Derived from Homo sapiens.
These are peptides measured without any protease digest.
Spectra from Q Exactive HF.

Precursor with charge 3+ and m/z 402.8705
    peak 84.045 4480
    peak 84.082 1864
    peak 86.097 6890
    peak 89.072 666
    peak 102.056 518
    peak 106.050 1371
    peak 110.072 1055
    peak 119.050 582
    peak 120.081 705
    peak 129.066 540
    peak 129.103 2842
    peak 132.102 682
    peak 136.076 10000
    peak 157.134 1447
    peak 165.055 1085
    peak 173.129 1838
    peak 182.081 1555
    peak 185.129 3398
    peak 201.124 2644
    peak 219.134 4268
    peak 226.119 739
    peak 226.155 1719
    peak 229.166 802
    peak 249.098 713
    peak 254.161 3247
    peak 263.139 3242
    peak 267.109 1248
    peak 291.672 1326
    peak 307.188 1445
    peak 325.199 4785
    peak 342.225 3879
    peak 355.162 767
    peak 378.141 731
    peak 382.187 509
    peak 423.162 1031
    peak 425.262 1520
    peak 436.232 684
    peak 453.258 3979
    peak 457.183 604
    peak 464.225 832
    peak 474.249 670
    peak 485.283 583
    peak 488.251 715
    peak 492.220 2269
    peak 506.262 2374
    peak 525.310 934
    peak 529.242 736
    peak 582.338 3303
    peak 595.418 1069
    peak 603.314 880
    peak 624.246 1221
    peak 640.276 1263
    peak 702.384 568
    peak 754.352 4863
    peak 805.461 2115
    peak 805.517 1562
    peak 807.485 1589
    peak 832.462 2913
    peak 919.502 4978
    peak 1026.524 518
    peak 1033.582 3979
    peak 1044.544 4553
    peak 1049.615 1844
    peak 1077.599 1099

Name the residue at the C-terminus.
It is phenylalanine (F).

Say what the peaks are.
mz,ion
84.045,immonium E-H2O
102.056,immonium E
110.072,immonium H
120.081,immonium F
254.161,b2
263.139,y2
307.188,b3-H2O
325.199,b3
355.162,int PQE
382.187,y3-H2O
425.262,a4
436.232,b4-NH3
453.258,b4
464.225,b8-NH3++
492.220,int PQEH
529.242,y4
640.276,y5-NH3
754.352,y6

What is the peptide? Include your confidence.
RPAQPQEHPF - 99%

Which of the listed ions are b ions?
b2, b3 and b4.

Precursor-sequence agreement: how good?
The calculated value is m/z 402.8720, and the resulting error is -3.7 ppm.

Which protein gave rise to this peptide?
Protein transport protein Sec23B (SEC23B, Q15437), residues 217 to 226.